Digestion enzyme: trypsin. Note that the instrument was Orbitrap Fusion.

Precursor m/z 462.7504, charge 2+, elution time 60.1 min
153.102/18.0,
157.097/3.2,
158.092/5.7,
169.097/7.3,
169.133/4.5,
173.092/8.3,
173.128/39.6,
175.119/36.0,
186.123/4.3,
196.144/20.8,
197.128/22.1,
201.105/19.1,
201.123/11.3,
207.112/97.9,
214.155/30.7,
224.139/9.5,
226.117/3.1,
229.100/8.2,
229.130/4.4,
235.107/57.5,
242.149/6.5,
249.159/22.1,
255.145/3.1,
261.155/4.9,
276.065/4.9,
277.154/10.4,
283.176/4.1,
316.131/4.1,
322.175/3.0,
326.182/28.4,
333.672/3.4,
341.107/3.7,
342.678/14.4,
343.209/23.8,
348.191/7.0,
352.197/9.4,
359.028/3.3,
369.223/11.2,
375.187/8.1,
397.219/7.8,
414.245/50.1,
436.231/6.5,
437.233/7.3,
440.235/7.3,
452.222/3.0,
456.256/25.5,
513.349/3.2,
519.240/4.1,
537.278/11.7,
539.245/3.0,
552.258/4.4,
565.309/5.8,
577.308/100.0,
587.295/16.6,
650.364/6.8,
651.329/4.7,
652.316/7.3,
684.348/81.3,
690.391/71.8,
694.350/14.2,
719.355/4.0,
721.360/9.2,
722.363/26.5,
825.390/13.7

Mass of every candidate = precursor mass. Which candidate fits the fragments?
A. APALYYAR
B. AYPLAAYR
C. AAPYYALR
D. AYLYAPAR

D, i.e. AYLYAPAR. b and y ions matched to peaks: 2 for A, 3 for B, 1 for C and 7 for D.

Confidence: 99%
Labelled peaks:
175.119	y1
343.209	y3
414.245	y4
577.308	y5
690.391	y6
235.107	b2
348.191	b3
158.092	y1-NH3
229.130	y2-NH3
326.182	y3-NH3
397.219	y4-NH3
207.112	a2
169.097	internal AP
249.159	internal YL-CO
277.154	internal YL